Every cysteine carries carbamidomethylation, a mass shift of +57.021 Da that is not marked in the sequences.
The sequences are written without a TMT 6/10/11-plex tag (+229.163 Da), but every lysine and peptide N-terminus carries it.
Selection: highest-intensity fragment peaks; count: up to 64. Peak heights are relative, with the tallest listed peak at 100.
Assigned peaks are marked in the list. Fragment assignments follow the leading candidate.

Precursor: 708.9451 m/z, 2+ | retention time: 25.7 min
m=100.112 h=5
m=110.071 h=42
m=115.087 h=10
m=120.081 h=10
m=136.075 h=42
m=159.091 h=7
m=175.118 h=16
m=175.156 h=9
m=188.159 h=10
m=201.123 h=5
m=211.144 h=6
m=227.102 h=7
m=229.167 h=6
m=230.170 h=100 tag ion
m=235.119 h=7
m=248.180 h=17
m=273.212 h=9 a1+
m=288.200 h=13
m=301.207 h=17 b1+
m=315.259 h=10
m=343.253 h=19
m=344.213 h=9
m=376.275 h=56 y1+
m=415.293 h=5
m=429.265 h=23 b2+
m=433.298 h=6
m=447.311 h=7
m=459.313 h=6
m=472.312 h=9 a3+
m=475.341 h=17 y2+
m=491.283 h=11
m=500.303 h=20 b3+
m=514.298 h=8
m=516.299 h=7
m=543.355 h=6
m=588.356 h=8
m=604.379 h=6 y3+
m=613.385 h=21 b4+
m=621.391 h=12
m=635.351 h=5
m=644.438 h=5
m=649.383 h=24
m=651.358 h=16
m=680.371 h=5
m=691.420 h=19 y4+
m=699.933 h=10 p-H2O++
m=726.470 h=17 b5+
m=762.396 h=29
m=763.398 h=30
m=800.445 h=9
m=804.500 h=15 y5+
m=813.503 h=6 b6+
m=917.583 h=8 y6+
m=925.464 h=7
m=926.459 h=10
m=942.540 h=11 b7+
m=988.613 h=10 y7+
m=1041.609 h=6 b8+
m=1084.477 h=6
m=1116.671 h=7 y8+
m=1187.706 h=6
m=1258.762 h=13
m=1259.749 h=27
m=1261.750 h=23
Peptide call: AQALLSEVK
Probability correct: 0.99
Modified residues: only the fixed ones; Calculated mass: 1415.8754 Da; Mass error: +0.2 ppm; Intensity explained: 42%; Backbone bonds with an ion: 8 of 8; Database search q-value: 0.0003; Observed mass: 1415.876 Da

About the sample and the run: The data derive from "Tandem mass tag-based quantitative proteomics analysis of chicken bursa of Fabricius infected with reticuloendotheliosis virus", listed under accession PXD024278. Biological source: Gallus gallus. Sample conditions: strain: specific-pathogen-free chicken; material: bursa of Fabricius; fraction: 5. The digestion used trypsin. MS2 spectra: HCD, acquired on Q Exactive Plus.